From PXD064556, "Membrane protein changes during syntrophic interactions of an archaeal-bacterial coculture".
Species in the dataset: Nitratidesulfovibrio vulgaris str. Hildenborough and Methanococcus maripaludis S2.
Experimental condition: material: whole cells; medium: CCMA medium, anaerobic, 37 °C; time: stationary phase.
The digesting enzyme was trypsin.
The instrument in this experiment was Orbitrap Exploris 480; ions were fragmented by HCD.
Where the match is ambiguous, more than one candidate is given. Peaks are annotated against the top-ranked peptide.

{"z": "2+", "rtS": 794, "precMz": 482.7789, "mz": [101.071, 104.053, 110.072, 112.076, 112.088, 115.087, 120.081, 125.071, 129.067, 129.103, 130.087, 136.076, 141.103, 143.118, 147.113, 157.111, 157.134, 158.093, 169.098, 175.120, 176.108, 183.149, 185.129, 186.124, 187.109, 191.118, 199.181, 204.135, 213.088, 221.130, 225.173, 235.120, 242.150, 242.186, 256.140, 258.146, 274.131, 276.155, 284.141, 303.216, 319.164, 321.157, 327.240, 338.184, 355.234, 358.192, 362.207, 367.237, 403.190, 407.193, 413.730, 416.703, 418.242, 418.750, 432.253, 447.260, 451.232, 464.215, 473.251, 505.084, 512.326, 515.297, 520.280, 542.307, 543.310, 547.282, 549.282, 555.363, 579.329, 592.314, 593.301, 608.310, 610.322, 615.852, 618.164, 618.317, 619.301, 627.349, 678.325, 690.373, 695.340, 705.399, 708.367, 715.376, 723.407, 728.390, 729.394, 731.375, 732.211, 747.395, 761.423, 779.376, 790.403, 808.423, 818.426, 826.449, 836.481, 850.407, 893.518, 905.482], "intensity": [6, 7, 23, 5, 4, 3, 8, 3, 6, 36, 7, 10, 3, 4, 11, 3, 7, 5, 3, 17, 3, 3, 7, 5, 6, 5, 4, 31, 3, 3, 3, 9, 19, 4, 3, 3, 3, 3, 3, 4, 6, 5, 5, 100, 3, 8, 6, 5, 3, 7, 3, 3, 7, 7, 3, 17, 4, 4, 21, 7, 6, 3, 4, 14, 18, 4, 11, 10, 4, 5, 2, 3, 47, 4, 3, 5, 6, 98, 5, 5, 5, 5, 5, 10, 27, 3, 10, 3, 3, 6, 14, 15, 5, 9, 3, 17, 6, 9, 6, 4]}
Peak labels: 147.113 [y1] | 204.135 [y2] | 319.164 [y3] | 610.322 [y5] | 723.407 [y6] | 362.207 [y6++] | 418.750 [y7++] | 893.518 [y8] | 447.260 [y8++] | 129.067 [b2] | 242.150 [b3] | 355.234 [b4] | 761.423 [b7] | 129.103 [y1-H2O] | 130.087 [y1-NH3] | 186.124 [y2-H2O] | 187.109 [y2-NH3] | 464.215 [y4-H2O] | 592.314 [y5-H2O] | 593.301 [y5-NH3] | 705.399 [y6-H2O] | 101.071 [a2] | 327.240 [a4] | 407.193 [int. KYD] | 520.280 [int. IKYD] | 136.076 [imm. Y]
Putative peptide: AGLIKYDGK
P(correct): 0.99
Next best: none
Monoisotopic mass: 963.5389 Da; Share of listed intensity explained: 32%; Bonds covered: 7 of 8; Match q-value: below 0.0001; Order taken from the database: K5-Y6